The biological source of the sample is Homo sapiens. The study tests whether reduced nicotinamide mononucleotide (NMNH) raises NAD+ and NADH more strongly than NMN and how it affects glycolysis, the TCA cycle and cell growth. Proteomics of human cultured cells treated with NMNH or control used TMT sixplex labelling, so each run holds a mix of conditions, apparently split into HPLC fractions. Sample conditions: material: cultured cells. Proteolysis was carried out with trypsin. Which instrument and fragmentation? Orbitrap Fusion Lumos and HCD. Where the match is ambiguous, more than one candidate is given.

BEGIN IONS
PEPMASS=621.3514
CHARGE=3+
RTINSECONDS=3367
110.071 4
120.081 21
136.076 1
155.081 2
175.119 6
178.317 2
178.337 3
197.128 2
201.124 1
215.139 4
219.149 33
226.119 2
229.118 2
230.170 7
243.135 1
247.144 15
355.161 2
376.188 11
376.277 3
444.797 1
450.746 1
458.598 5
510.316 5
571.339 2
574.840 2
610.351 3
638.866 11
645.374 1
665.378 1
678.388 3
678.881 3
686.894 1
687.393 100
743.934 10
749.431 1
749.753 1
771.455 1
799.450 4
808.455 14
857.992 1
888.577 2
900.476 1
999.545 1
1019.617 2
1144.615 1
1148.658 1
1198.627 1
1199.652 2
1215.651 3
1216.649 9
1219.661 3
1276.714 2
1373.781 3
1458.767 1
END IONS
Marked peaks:
* 175.119 = y1 +R
* 888.577 = y6
* 444.797 = y6 2+
* 1019.617 = y7 +M
* 510.316 = y7 2+
* 1148.658 = y8 +E
* 574.840 = y8 2+
* 610.351 = y9 2+ +A
* 1276.714 = y10 +G
* 638.866 = y10 2+
* 1373.781 = y11 +P
* 687.393 = y11 2+
* 743.934 = y12 2+ +L
* 808.455 = y13 2+ +E
* 857.992 = y14 2+ +V
* 247.144 = b2 +FV
* 376.188 = b3 +E
* 678.388 = y11-H2O 2+
* 678.881 = y11-NH3 2+
* 799.450 = y13-H2O 2+
* 219.149 = a2
* 155.081 = int(PG)
* 201.124 = int(VT)
* 215.139 = int(EL-CO)
* 226.119 = int(PGA)
* 229.118 = int(VE)
* 243.135 = int(EL)
* 355.161 = int(PGAE)
* 120.081 = imm. F
* 230.170 = intact tag
Putative IDs:
* FVELPGAEMGK(+229.16)VTVR	99%
Modified residues: a TMT 6/10/11-plex tag on K11
Molecular formula: C81[13C]4H141N20[15N]O23S
Precursor mass error: -0.6 ppm
Explained intensity: 84%
From protein: Bifunctional glutamate/proline--tRNA ligase (EPRS1, P07814)
Position in protein: 187-201
Precursor neutral mass: 1861.032 Da
Order not fixed by the main ion series: G10-V14